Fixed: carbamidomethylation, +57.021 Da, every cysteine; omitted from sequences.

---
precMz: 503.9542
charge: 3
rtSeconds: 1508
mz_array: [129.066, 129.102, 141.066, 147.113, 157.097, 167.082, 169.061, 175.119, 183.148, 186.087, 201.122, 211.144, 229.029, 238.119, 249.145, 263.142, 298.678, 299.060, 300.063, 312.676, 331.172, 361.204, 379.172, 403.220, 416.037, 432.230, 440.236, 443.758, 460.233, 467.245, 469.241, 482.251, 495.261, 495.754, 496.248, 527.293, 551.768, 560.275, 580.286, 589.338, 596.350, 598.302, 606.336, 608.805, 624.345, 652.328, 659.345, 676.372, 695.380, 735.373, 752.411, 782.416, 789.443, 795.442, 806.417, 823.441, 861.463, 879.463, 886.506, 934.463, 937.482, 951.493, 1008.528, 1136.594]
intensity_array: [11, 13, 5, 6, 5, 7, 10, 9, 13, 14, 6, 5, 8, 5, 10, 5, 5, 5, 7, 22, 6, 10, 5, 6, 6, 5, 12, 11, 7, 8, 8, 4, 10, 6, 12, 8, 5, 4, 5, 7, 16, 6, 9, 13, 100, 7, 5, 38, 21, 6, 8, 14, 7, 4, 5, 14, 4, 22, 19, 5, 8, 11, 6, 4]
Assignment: SSRPPVPISNATKR (99%)
Molecular formula: C64H112N22O20
Monoisotopic mass: 1508.8423 Da
Mass error: -1.0 ppm
Cleavages seen: 7 of 13
Source protein: Calmodulin-regulated spectrin-associated protein 1 (CAMSAP1, Q5T5Y3)
Protein positions: 357-370
Precursor neutral mass: 1508.841 Da
Residues the ladder does not order: S1-R3, N10-K13
Marked peaks:
  175.12 y1
  263.14 b5 2+
  312.68 b6 2+
  331.17 b3
  361.20 b7 2+
  443.76 y8 2+
  589.34 y5
  596.35 a6
  606.34 b6-H2O
  624.35 b6
  659.35 y6-NH3
  676.37 y6
  886.51 y8
Probably mixed in: GQQQRPLEAQPSAPGHSVK (4+), giving y1 147.11, b2 186.09, y5 527.29, b5 598.30, y7 695.38, y8 782.42, y9 879.46, b8 937.48

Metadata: The sample is from Homo sapiens. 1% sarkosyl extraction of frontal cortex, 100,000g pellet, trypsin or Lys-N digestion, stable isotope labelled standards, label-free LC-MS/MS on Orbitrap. Conditions of this sample: material: frontal cortex; clinical group: Alzheimer's disease. Proteins were proteolysed with trypsin. Spectra from Orbitrap Eclipse, fragmentation method HCD.